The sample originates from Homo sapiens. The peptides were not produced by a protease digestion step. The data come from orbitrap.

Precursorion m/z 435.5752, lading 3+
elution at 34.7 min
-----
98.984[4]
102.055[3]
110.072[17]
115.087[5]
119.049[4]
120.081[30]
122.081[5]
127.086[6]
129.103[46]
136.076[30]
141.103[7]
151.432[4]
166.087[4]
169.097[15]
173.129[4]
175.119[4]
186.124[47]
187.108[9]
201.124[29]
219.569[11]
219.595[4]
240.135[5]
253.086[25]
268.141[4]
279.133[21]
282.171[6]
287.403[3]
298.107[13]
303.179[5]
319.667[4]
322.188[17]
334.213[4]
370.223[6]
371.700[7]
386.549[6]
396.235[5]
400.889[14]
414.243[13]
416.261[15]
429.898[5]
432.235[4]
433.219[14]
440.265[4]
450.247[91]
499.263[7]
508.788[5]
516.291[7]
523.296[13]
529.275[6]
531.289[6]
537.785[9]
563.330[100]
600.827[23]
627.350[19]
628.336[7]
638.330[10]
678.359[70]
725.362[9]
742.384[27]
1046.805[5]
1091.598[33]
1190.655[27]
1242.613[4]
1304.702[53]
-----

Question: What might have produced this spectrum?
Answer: {"NVREKDIQRF": 0.99}

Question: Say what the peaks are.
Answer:
166.087  y1 +F
322.188  y2 +R
450.247  y3 +Q
563.330  y4 +I
282.171  y4^2
678.359  y5 +D
1091.598  y8 +REK
1190.655  y9 +V
370.223  b3 +NVR
499.263  b4 +E
627.350  b5 +K
742.384  b6 +D
371.700  b6^2
432.235  y3-H2O
433.219  y3-NH3
537.785  y8-NH3^2
725.362  b6-NH3
186.124  a2
429.898  precursor-NH3^3
1304.702  precursor
529.275  REKD internal
102.055  imm E
120.081  imm F